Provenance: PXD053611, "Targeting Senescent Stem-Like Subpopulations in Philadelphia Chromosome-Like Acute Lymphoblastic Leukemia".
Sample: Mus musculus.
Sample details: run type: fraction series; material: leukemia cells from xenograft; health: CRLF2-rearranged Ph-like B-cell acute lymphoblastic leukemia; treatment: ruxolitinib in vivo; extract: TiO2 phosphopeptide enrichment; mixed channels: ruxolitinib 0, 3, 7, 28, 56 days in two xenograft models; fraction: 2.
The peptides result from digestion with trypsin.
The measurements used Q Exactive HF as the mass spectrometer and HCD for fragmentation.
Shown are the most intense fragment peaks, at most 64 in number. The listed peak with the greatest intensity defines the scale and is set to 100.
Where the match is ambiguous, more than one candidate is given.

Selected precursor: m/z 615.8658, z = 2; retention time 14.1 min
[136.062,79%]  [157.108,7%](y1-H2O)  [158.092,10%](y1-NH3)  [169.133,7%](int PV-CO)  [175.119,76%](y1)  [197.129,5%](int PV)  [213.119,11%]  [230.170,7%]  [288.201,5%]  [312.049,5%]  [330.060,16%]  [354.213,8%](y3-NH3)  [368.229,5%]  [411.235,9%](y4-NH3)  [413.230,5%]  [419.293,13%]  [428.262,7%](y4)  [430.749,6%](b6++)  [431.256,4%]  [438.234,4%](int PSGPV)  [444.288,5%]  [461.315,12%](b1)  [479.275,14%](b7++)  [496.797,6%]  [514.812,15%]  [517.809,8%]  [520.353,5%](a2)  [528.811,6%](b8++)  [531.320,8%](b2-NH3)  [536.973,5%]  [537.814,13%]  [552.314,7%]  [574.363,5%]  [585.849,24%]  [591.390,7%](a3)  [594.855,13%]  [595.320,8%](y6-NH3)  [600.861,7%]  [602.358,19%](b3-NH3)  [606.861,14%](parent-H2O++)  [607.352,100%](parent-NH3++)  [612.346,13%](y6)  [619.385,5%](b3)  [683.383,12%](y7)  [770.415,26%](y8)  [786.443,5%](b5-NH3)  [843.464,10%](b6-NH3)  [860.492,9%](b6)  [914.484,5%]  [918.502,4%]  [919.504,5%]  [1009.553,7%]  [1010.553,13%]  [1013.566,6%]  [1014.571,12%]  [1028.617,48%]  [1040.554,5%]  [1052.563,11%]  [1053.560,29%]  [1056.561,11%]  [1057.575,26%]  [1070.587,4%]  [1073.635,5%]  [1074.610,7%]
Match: [+304.2071]-RSAPSGPVR 0.99
Chemical formula: C46[13C]7H92N16[15N]2O15
Calculated mass: 1229.7165 Da
Share of listed intensity explained: 47%
Source protein: RNA-binding motif protein, X chromosome (Rbmx, Q9WV02)
Protein positions: 164-172
Taxon: Mus musculus
Neutral mass: 1229.717 Da